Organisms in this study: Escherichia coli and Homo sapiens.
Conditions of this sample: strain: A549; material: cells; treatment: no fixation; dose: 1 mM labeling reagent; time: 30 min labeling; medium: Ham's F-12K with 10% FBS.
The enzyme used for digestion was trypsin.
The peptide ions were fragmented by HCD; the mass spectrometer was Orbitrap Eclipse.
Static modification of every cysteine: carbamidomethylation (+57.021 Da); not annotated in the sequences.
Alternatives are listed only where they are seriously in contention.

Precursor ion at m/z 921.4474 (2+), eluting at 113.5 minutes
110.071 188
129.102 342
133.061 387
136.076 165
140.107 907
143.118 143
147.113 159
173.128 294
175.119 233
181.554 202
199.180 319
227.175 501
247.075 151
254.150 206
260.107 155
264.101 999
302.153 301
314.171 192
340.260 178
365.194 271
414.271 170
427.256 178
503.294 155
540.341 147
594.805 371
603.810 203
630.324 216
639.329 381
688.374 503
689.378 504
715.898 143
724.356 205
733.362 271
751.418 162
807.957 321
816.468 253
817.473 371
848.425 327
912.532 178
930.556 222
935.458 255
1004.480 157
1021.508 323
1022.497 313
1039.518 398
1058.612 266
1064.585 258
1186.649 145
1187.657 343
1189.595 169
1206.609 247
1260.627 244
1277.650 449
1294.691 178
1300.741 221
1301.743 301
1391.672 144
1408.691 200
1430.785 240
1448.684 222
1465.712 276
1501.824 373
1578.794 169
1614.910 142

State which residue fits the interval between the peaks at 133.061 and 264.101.
The match is methionine (M): gap 131.040, residue mass 131.040.

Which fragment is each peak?
110.071: imm(H); 133.061: y1; 247.075: y2-NH3; 260.107: internal AMG; 264.101: y2; 302.153: internal MGI; 365.194: b3; 594.805: b11-H2O(2+); 603.810: b11(2+); 630.324: b12-H2O(2+); 639.329: b12(2+); 724.356: b14-H2O(2+); 733.362: b14(2+); 848.425: b8; 935.458: b9; 1004.480: b10-H2O; 1022.497: b10; 1189.595: b11-NH3; 1206.609: b11; 1260.627: b12-NH3; 1277.650: b12; 1391.672: b13-NH3; 1408.691: b13; 1448.684: b14-NH3; 1465.712: b14; 1578.794: b15

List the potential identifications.
- QVHPDTGISSK[Propionyl]AMGIMN, high

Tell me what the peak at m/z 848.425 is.
For m/z 848.425, the assignment is b8: the first 8 residues (QVHPDTGI), charge 1+.

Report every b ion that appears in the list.
b3, b8, b9, b10, b11, b12, b13, b14 and b15.